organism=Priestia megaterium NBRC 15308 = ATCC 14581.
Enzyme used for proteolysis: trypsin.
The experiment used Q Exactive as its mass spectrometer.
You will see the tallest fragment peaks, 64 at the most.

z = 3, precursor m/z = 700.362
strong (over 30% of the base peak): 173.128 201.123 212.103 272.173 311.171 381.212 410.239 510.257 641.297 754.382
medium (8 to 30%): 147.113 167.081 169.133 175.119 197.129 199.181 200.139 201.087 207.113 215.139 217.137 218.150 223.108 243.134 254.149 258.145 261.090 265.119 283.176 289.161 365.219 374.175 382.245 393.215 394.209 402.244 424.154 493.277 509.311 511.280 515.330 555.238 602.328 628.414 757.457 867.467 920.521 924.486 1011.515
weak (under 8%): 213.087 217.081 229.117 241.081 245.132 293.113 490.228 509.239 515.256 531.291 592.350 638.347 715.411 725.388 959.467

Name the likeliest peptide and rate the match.
SLPNVVVESYSGLLMEYAK
ID confidence: 0.99

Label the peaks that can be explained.
  147.113 y1
  218.150 y2
  381.212 y3
  510.257 y4
  641.297 y5
  754.382 y6
  867.467 y7
  924.486 y8
  1011.515 y9
  201.123 b2
  511.280 b5
  200.139 y2-H2O
  394.209 b4-H2O
  493.277 b5-H2O
  592.350 b6-H2O
  173.128 a2
  258.145 int SGL
  311.171 int PNV
  374.175 int LME
  410.239 int PNVV
  424.154 int MEY
  509.311 int PNVVV
  638.347 int PNVVVE

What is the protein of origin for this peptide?
Phosphopantetheine adenylyltransferase (coaD, A0A0B6A5E7), residues 61 to 79.

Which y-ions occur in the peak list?
y1, y2, y3, y4, y5, y6, y7, y8 and y9.